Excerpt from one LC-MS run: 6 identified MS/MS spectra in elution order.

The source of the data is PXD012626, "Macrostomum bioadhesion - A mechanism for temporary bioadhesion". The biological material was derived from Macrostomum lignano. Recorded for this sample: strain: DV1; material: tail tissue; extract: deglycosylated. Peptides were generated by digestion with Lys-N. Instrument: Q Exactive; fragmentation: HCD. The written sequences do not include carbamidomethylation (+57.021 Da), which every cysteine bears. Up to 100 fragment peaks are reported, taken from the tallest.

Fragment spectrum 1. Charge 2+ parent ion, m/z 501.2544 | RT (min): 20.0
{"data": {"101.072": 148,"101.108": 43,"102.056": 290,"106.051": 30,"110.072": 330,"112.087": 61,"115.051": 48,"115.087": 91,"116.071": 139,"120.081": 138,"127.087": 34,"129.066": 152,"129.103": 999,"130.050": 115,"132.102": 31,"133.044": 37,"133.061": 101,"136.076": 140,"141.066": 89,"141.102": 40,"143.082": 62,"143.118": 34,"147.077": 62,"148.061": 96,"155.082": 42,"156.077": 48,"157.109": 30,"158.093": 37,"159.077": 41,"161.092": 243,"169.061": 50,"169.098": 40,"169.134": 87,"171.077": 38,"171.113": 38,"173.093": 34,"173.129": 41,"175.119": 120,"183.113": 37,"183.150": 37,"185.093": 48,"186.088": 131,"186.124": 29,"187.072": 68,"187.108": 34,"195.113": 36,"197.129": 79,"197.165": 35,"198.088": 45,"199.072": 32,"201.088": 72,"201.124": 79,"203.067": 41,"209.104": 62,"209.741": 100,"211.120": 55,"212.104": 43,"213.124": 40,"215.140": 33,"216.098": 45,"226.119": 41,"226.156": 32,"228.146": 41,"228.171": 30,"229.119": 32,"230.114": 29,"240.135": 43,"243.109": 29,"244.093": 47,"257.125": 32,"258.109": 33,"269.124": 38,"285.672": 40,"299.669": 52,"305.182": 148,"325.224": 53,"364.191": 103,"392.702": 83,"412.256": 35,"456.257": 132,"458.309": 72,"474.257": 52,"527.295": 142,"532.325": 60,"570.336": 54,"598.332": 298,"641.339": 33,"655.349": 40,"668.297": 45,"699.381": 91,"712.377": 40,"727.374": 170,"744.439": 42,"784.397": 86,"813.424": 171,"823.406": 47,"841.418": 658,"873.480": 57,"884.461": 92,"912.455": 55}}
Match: ARLDAAEGGAA
Match probability: 0.99
Not ruled out: none close
Calculated mass: 1000.4938 Da
Bonds covered: 8 of 10
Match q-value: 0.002
Neutral mass: 1000.494 Da
Residues the ladder does not order: A1-R2, L3-D4
Peak identities: 841.418: b(9), 598.332: b(6), 102.056: E immonium, 161.092: y(2), 813.424: a(9), 727.374: b(7), 527.295: b(5), 456.257: b(4), 186.088: int GGA, 364.191: b(7)(2+), 884.461: a(10), 699.381: a(7), 784.397: b(8), 392.702: b(8)(2+), 143.082: y(2)-H2O, 112.087: R-NH3 immonium, 211.120: b(2)-NH3, 912.455: b(10), 570.336: a(6), 299.669: b(6)(2+), 244.093: int EGG, 823.406: b(9)-H2O, 228.146: b(2), 258.109: int DAA, 257.125: y(4)-H2O

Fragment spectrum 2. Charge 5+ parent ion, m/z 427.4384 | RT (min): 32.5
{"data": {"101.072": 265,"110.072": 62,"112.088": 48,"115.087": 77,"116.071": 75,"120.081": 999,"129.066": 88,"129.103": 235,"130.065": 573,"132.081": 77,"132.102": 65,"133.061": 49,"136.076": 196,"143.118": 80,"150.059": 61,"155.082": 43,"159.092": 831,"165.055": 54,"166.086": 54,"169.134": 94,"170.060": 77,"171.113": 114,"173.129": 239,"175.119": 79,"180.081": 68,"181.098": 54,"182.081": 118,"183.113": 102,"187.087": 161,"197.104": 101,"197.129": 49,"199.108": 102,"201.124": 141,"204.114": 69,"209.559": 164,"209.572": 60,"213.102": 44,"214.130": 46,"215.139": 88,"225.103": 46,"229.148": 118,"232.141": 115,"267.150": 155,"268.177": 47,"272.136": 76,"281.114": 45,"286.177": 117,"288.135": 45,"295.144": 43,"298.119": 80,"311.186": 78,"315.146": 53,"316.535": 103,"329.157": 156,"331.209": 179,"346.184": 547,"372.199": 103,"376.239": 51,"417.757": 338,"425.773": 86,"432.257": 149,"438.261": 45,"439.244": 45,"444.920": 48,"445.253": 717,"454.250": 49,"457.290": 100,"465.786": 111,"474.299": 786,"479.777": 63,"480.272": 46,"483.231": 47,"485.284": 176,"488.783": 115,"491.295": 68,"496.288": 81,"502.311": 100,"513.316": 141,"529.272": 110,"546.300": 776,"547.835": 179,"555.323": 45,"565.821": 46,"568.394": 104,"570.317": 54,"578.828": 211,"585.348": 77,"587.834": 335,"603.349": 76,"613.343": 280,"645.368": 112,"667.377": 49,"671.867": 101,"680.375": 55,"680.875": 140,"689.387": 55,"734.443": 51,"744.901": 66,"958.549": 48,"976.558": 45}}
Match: KRLDSKFTPTWQVTVGRN
Match probability: 0.99
Not ruled out: none close
Calculated mass: 2132.1491 Da
Bonds covered: 10 of 17
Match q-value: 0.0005
Neutral mass: 2132.156 Da
Residues the ladder does not order: K1-D4, S5-F7, P9-T10, G16-R17
Peak identities: 120.081: F immonium, 159.092: W immonium, 546.300: y(5), 445.253: y(4), 346.184: y(3), 587.834: b(10)(2+), 101.072: Q immonium, 173.129: int VT-CO, 578.828: b(10)-H2O(2+), 329.157: y(3)-NH3, 201.124: int VT, 513.316: b(4), 680.875: b(11)(2+), 488.783: b(8)(2+), 171.113: int TP-CO, 645.368: y(6), 529.272: y(5)-NH3, 183.113: int VT-H2O, 199.108: int TP, 671.867: b(11)-H2O(2+), 496.288: b(4)-NH3, 272.136: y(2)-NH3, 744.901: b(12)(2+), 479.777: b(8)-H2O(2+), 181.098: int TP-H2O, 315.146: int WQ, 454.250: b(11)(3+), 133.061: y(1), 958.549: b(8)-H2O, 112.088: R-NH3 immonium, 268.177: b(2)-NH3, 480.272: b(8)-NH3(2+), 214.130: int GR, 976.558: b(8), 438.261: b(7)(2+), 288.135: int TW

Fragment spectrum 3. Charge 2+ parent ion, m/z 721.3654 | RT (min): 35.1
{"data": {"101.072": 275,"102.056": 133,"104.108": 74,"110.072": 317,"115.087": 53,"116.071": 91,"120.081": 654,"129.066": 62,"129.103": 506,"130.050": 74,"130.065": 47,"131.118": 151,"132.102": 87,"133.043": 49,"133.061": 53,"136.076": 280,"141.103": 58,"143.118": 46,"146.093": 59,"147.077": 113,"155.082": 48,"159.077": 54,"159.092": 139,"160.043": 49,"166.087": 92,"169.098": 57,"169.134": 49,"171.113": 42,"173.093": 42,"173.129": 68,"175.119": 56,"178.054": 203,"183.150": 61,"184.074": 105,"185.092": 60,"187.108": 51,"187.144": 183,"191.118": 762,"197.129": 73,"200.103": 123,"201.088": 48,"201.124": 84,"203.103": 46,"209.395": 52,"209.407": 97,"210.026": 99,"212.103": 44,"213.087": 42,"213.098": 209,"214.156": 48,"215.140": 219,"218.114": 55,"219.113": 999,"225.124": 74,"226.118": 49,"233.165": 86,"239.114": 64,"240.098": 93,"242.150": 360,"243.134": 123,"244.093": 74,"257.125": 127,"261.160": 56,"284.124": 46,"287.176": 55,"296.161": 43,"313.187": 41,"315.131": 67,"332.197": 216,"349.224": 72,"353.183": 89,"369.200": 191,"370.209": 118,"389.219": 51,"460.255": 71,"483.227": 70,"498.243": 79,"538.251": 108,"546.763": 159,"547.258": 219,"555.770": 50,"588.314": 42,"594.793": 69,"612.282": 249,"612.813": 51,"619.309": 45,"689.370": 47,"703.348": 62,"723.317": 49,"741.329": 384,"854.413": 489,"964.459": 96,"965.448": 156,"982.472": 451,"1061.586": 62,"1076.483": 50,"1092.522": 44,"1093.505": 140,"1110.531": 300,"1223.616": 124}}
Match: AFLQQLENERHG
Match probability: 0.99
Not ruled out: none close
Calculated mass: 1440.7110 Da
Bonds covered: 9 of 11
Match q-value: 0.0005
Neutral mass: 1440.716 Da
Residues the ladder does not order: A1-F2, H11-G12
Peak identities: 219.113: b(2), 191.118: a(2), 120.081: F immonium, 854.413: y(7), 982.472: y(8), 741.329: y(6), 242.150: int LQ, 110.072: H immonium, 1110.531: y(9), 101.072: Q immonium, 612.282: y(5), 215.140: int LE-CO, 547.258: y(9)-NH3(2+), 332.197: b(3), 213.098: y(2), 369.200: y(3), 546.763: y(9)-H2O(2+), 965.448: y(8)-NH3, 1093.505: y(9)-NH3, 102.056: E immonium, 257.125: int QQ, 1223.616: y(10), 243.134: int LE, 370.209: int LQQ, 964.459: y(8)-H2O, 233.165: int FL-CO, 498.243: y(4), 244.093: int EN, 225.124: int LE-H2O, 460.255: b(4), 483.227: y(8)-NH3(2+), 261.160: int FL, 389.219: int FLQ, 555.770: y(9)(2+), 723.317: y(6)-H2O, 214.156: int LQ-CO, 1092.522: y(9)-H2O, 588.314: b(5)

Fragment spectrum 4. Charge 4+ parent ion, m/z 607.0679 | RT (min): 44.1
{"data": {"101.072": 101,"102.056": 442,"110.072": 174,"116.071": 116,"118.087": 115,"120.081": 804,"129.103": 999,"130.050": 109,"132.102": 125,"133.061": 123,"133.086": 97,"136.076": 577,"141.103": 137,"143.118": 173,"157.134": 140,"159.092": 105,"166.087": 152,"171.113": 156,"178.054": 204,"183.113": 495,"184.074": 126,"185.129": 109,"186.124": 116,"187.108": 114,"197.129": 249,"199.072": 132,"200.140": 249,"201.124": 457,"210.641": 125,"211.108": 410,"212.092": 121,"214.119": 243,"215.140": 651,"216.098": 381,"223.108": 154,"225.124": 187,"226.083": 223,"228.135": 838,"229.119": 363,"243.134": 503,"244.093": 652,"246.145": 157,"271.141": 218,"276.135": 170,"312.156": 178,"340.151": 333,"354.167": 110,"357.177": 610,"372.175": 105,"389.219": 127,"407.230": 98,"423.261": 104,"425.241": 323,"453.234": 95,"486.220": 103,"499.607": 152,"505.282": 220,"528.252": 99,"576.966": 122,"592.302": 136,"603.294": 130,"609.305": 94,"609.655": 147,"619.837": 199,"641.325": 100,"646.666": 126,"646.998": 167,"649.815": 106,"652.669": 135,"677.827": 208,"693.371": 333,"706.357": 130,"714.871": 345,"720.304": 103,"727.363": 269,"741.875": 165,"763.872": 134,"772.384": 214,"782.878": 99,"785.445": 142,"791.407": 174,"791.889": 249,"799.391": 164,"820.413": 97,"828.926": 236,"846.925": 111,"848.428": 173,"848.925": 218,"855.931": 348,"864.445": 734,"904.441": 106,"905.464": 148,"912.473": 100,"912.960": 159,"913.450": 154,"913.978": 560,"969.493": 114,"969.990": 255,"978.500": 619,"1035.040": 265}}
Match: INELEVALDNANRARAEGDKNL
Match probability: 0.90
Not ruled out: none close
Calculated mass: 2424.2357 Da
Bonds covered: 10 of 21
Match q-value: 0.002
Neutral mass: 2424.242 Da
Residues the ladder does not order: I1-N2, N10-K20
Peak identities: 228.135: b(2), 864.445: y(16)(2+), 978.500: y(18)(2+), 357.177: b(3), 913.978: y(17)(2+), 102.056: E immonium, 211.108: b(2)-NH3, 229.119: y(2)-NH3, 855.931: y(16)-NH3(2+), 714.871: y(13)(2+), 340.151: b(3)-NH3, 1035.040: y(19)(2+), 969.990: y(18)-NH3(2+), 200.140: a(2), 828.926: y(15)(2+), 772.384: y(14)(2+), 246.145: y(2), 905.464: y(17)-NH3(2+), 609.655: y(17)(3+), 652.669: y(18)(3+), 763.872: y(14)-NH3(2+), 706.357: y(13)-NH3(2+), 132.102: y(1), 969.493: y(18)-H2O(2+), 354.167: int ELE-H2O, 372.175: int ELE, 486.220: int NELE, 820.413: y(15)-NH3(2+), 453.234: b(4)-NH3

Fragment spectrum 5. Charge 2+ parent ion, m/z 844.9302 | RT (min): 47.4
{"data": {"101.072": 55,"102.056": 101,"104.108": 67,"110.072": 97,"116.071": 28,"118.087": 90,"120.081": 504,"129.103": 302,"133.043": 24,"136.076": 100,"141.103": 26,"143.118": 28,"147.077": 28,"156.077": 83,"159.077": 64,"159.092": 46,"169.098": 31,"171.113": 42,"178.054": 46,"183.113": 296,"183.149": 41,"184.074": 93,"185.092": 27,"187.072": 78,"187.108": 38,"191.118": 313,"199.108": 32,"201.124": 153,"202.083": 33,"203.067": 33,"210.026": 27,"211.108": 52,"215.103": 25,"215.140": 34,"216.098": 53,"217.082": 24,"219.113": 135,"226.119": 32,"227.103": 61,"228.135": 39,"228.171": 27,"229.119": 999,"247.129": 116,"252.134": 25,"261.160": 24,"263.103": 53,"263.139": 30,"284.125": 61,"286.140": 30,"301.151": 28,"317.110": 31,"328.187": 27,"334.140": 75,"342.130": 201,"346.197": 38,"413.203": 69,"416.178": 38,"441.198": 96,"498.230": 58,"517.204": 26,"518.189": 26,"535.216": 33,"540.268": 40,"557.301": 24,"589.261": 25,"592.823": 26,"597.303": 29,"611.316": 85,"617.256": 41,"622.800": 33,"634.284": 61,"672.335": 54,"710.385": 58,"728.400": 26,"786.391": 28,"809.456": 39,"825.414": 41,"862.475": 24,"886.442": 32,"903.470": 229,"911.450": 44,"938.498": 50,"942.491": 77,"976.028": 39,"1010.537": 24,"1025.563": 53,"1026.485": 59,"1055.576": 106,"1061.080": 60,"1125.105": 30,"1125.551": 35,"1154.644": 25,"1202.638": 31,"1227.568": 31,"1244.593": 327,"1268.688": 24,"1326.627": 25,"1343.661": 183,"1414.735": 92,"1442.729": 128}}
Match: AFDSNVLRPEDVVEV
Match probability: 0.99
Not ruled out: none close
Calculated mass: 1687.8417 Da
Bonds covered: 11 of 14
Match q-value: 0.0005
Neutral mass: 1687.846 Da
Residues the ladder does not order: A1-F2, P9-D11
Peak identities: 229.119: y(2)-H2O, 120.081: F immonium, 1244.593: b(11), 191.118: a(2), 903.470: b(8), 342.130: int PED, 1343.661: b(12), 219.113: b(2), 1442.729: b(13), 247.129: y(2), 1055.576: y(9), 102.056: E immonium, 441.198: int PEDV, 184.074: int SN-H2O, 1414.735: a(13), 118.087: y(1), 942.491: y(8), 334.140: b(3), 634.284: b(6), 227.103: int PE, 498.230: int RPED, 672.335: b(12)(2+), 263.103: int FD, 617.256: b(6)-NH3, 540.268: int PEDVV, 346.197: y(3), 187.108: int DV-CO, 416.178: int DSNV, 203.067: int DS, 202.083: int SN, 535.216: b(5), 622.800: b(11)(2+), 886.442: b(8)-NH3, 199.108: int PE-CO, 1227.568: b(11)-NH3, 317.110: int DSN, 786.391: y(7), 301.151: int SNV, 328.187: y(3)-H2O, 518.189: b(5)-NH3, 517.204: b(5)-H2O, 215.103: int DV, 1326.627: b(12)-NH3, 1154.644: y(10), 1268.688: y(11)

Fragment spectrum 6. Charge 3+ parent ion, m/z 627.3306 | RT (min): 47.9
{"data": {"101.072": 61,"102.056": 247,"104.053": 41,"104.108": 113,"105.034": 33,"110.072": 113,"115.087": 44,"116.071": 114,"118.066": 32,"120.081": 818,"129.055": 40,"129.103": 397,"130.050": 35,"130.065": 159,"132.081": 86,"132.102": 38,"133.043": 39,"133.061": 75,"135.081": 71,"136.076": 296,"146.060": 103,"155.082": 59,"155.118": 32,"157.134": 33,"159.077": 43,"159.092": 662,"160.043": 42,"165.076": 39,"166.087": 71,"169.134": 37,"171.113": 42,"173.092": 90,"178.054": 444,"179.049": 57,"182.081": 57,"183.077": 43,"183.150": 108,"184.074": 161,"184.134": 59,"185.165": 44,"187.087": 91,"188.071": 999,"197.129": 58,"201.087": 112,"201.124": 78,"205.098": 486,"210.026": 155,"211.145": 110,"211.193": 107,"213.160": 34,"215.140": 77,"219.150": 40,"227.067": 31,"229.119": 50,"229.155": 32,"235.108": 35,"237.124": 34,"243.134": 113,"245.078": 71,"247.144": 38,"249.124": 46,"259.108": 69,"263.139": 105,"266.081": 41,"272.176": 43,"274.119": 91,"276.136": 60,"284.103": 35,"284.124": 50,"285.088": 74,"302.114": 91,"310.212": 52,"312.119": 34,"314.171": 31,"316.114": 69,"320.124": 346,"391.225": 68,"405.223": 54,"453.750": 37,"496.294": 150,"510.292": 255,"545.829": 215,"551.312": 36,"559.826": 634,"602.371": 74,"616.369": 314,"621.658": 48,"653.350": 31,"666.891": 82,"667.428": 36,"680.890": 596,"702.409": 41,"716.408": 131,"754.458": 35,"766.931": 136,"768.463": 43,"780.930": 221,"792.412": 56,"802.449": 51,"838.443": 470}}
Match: GGRRPEGVPLVIEAEDW
Match probability: 0.99
Not ruled out: none close
Calculated mass: 1878.9588 Da
Bonds covered: 10 of 16
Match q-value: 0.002
Neutral mass: 1878.970 Da
Residues the ladder does not order: G1-E6, G7-V8
Peak identities: 159.092: W immonium, 559.826: b(11)(2+), 680.890: b(13)(2+), 205.098: y(1), 838.443: b(16)(2+), 320.124: y(2), 616.369: b(12)(2+), 510.292: b(10)(2+), 102.056: E immonium, 780.930: b(15)(2+), 716.408: b(14)(2+), 302.114: y(2)-H2O, 187.087: y(1)-H2O, 316.114: int AED, 792.412: b(8)-NH3, 405.223: b(8)(2+), 310.212: int VPL, 284.124: int PEG, 621.658: precursor-NH3(3+), 453.750: b(9)(2+), 551.312: b(11)-NH3(2+), 653.350: b(6), 314.171: int IEA